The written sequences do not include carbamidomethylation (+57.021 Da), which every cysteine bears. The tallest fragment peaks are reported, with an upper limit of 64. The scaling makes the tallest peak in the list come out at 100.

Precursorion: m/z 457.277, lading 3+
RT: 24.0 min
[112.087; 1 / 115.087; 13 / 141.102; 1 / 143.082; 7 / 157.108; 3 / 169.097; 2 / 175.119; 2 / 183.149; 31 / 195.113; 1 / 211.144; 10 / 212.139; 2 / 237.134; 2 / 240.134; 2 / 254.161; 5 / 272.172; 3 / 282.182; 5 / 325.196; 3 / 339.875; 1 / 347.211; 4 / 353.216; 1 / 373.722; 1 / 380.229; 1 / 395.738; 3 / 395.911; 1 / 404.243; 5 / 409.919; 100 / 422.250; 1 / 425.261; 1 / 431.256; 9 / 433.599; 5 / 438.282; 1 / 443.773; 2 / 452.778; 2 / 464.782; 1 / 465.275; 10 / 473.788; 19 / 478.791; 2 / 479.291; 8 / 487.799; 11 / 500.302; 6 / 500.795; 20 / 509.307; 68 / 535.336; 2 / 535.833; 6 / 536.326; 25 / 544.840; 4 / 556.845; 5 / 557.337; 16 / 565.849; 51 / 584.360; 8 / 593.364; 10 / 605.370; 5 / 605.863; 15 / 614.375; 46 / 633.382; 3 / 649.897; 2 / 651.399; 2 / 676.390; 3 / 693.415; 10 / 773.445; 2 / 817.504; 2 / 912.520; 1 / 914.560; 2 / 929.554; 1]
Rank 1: AAPIAPRPPARPR 99%
Calculated mass: 1368.8102 Da | Cleavages seen: 9 of 12 | Precursor neutral mass: 1368.809 Da
Assigned peaks: 112.09 -> immonium R-NH3 | 115.09 -> a2+ | 141.10 -> int. AP-CO | 143.08 -> b2+ | 157.11 -> y1-H2O+ | 169.10 -> int. AP | 175.12 -> y1+ | 183.15 -> int. PI-CO | 195.11 -> int. PP | 211.14 -> int. PI | 212.14 -> a3+ | 240.13 -> b3+ | 254.16 -> y2-H2O+ | 272.17 -> y2+ | 282.18 -> int. API | 325.20 -> int. APR | 347.21 -> y6++ | 353.22 -> b4+ | 409.92 -> y11+++ | 422.25 -> int. APRP | 425.26 -> y7++ | 433.60 -> y12+++ | 438.28 -> int. IAPR | 465.28 -> y8-NH3++ | 473.79 -> y8++ | 500.80 -> y9-NH3++ | 509.31 -> y9++ | 535.34 -> int. PIAPR | 557.34 -> y10-NH3++ | 565.85 -> y10++ | 605.86 -> y11-NH3++ | 614.38 -> y11++ | 649.90 -> y12++ | 676.39 -> y6-NH3+ | 693.42 -> y6+

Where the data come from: The biological material was derived from Homo sapiens. Digested with trypsin. The data were collected using HCD fragmentation.